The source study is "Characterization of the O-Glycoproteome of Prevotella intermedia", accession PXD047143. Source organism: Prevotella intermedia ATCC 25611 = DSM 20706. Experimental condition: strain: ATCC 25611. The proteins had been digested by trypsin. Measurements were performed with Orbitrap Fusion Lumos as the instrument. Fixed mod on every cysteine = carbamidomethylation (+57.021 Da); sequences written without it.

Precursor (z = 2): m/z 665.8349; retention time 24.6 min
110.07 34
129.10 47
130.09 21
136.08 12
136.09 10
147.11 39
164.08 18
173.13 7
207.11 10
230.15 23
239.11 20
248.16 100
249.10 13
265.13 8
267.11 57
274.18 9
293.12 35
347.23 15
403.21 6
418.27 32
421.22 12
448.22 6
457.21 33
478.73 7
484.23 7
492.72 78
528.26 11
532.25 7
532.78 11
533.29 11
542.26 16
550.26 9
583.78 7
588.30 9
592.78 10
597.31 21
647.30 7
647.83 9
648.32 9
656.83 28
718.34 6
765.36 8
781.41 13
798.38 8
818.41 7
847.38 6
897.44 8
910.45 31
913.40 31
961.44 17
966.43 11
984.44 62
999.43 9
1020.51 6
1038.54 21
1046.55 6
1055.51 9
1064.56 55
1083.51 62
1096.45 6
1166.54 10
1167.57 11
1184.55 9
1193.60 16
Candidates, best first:
1. [+26.0157]-HEKETFDAVTK - about even, 50%
Observed mass: 1329.655 Da
Peaks accounted for: {"y1": 147.11, "y2": 248.16, "y3": 347.23, "y4": 418.27, "y5": 533.29, "y7": 781.41, "y8": 910.45, "y9": 1038.54, "y10": 1167.57, "b1": 164.08, "b2": 293.12, "b3": 421.22, "b4": 550.26, "b6": 798.38, "b7": 913.40, "b7 2+": 457.21, "b8": 984.44, "b8 2+": 492.72, "b9": 1083.51, "b9 2+": 542.26, "b10": 1184.55, "b10 2+": 592.78, "y1-H2O": 129.10, "y1-NH3": 130.09, "y2-H2O": 230.15, "b3-H2O": 403.21, "b4-H2O": 532.25, "b8-H2O": 966.43, "b10-H2O": 1166.54, "b10-H2O 2+": 583.78, "a1": 136.09, "a2": 265.13, "a9": 1055.51, "prec-H2O 2+": 656.83, "imm. H": 110.07}